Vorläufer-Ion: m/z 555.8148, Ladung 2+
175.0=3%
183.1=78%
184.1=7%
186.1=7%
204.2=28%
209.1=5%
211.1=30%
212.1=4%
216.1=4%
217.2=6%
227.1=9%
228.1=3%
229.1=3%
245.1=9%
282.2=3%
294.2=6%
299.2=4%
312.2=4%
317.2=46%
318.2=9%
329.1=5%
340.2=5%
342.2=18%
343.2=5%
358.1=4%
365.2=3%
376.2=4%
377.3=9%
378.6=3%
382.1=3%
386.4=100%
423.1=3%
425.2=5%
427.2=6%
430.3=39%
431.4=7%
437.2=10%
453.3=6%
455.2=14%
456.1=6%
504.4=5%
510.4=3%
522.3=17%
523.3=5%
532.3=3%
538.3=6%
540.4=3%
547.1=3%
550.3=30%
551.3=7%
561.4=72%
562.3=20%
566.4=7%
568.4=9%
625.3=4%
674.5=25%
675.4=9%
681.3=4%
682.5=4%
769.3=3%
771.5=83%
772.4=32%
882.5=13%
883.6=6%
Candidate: [-17.0265]-QVEPIMILGK (confidence 0.99)
Monoisotopic mass: 1109.6155 Da | Error: -0.4 ppm | Bonds covered: 7 of 9 | Precursor neutral mass: 1109.615 Da | Order not fixed by the main ion series: Q1-V2, G9-K10
What each peak is:
175.0=3% [unknown]
183.1=78% [a2]
184.1=7% [unknown]
186.1=7% [y2-H2O]
204.2=28% [y2]
209.1=5% [unknown]
211.1=30% [b2]
212.1=4% [unknown]
216.1=4% [unknown]
217.2=6% [unknown]
227.1=9% [unknown]
228.1=3% [unknown]
229.1=3% [unknown]
245.1=9% [unknown]
282.2=3% [unknown]
294.2=6% [unknown]
299.2=4% [y3-H2O]
312.2=4% [a3]
317.2=46% [y3]
318.2=9% [unknown]
329.1=5% [unknown]
340.2=5% [b3]
342.2=18% [unknown]
343.2=5% [unknown]
358.1=4% [unknown]
365.2=3% [unknown]
376.2=4% [unknown]
377.3=9% [unknown]
378.6=3% [unknown]
382.1=3% [unknown]
386.4=100% [y7 2+]
423.1=3% [unknown]
425.2=5% [unknown]
427.2=6% [unknown]
430.3=39% [y4]
431.4=7% [y4 M+1]
437.2=10% [b4]
453.3=6% [unknown]
455.2=14% [unknown]
456.1=6% [unknown]
504.4=5% [unknown]
510.4=3% [unknown]
522.3=17% [a5]
523.3=5% [unknown]
532.3=3% [b5-H2O]
538.3=6% [unknown]
540.4=3% [unknown]
547.1=3% [unknown]
550.3=30% [b5]
551.3=7% [b5 M+1]
561.4=72% [y5]
562.3=20% [y5 M+1]
566.4=7% [unknown]
568.4=9% [unknown]
625.3=4% [unknown]
674.5=25% [y6]
675.4=9% [y6 M+1]
681.3=4% [b6]
682.5=4% [unknown]
769.3=3% [unknown]
771.5=83% [y7]
772.4=32% [y7 M+1]
882.5=13% [y8-H2O]
883.6=6% [y8-H2O M+1]

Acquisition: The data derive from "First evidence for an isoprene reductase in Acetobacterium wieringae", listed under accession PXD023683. Experimental condition: organism: enrichment culture (Acetobacterium wieringae and Comamonas sp.); material: cells; medium: H2/bicarbonate minimal medium; treatment: no isoprene; time: 10 days. Protein digestion was performed with trypsin. For these measurements the instrument was Orbitrap Fusion Lumos and fragmentation was done by HCD. Expect fragment mass errors of up to 0.5 m/z.